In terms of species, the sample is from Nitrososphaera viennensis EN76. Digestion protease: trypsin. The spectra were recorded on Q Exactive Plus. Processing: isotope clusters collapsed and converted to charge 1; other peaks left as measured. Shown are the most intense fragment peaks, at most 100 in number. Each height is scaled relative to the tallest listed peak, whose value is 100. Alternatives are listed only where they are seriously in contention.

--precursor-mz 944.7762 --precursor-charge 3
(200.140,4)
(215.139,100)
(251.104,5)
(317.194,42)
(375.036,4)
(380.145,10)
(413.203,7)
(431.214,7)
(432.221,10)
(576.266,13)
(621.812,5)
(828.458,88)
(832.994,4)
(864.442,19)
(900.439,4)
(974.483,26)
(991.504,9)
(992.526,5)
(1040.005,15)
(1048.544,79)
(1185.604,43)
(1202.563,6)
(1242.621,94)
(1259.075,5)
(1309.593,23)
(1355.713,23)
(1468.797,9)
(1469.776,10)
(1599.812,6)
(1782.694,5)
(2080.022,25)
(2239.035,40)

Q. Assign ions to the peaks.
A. 215.139 [b2+]; 317.194 [y3+]; 380.145 [int TDY]; 413.203 [b4-H2O+]; 431.214 [b4+]; 432.221 [y4+]; 576.266 [b5-H2O+]; 621.812 [y12++]; 828.458 [y8+]; 864.442 [y17++]; 974.483 [y19++]; 991.504 [y9+]; 1040.005 [y20++]; 1048.544 [y10+]; 1185.604 [y11+]; 1242.621 [y12+]; 1259.075 [y23++]; 1309.593 [y24++]; 1355.713 [y13+]; 1468.797 [y14+]; 1599.812 [y15+]; 2239.035 [y21+]

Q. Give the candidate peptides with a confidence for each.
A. TLTDYC(+57.02)MGYGAMLLGHGYPSVLDAAR
Match probability: 0.99
Also possible: -

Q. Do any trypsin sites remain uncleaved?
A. None.

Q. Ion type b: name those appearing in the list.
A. b2 and b4.

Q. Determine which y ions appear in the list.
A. y3, y4, y8, y9, y10, y11, y12, y13, y14, y15, y17, y19, y20, y21, y23 and y24.